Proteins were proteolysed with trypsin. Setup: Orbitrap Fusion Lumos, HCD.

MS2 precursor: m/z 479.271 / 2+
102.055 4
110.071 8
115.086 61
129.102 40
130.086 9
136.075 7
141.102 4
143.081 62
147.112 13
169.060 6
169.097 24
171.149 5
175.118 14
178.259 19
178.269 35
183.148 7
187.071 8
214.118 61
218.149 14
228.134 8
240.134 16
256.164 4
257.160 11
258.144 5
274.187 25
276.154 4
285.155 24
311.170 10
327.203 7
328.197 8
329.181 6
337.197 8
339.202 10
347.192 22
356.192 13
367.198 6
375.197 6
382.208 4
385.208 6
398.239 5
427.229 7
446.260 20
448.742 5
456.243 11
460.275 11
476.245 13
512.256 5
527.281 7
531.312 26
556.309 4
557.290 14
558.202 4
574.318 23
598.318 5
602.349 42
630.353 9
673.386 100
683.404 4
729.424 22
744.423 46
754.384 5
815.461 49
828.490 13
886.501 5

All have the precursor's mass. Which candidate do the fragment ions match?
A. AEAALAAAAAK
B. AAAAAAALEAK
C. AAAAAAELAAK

B
How many b and y ions does each candidate match? 6 for A, 16 for B and 14 for C.

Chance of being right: 0.99
Ion assignments: 147.112: y1; 218.149: y2; 347.192: y3; 460.275: y4; 531.312: y5; 602.349: y6; 673.386: y7; 337.197: y7^2; 744.423: y8; 815.461: y9; 886.501: y10; 143.081: b2; 214.118: b3; 285.155: b4; 356.192: b5; 427.229: b6; 129.102: y1-H2O; 130.086: y1-NH3; 329.181: y3-H2O; 115.086: a2; 257.160: a4; 328.197: a5; 256.164: internal AAL; 327.203: internal AAAL; 385.208: internal AALE; 102.055: imm(E)